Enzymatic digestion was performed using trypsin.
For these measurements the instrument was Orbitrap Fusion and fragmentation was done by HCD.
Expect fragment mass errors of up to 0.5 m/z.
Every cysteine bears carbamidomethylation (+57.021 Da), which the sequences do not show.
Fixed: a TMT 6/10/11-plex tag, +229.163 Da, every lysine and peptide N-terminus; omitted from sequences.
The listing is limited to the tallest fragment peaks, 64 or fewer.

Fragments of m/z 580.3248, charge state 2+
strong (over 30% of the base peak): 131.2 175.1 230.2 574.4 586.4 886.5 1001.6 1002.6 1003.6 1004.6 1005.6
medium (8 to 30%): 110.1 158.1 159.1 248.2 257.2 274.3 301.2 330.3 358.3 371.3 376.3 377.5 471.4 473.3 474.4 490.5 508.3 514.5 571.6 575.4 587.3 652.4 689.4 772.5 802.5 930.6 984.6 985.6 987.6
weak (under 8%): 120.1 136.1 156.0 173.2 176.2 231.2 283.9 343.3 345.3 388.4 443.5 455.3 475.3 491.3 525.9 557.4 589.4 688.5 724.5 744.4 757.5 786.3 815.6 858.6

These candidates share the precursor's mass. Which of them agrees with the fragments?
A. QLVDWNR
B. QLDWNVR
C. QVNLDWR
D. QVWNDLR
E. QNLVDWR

B; QLDWNVR.

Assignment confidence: confident, 99%
What each peak is:
158.1	y1-NH3
159.1	immonium W
175.1	y1
257.2	y2-NH3
274.3	y2
330.3	a1
345.3	y5 2+
358.3	b1
371.3	y3-NH3
388.4	y3
443.5	a2
471.4	b2
557.4	y4-NH3
571.6	precursor-H2O 2+
574.4	y4
575.4	y4 M+1
586.4	b3
587.3	b3 M+1
689.4	y5
744.4	a4
772.5	b4
802.5	y6
858.6	a5
886.5	b5
985.6	b6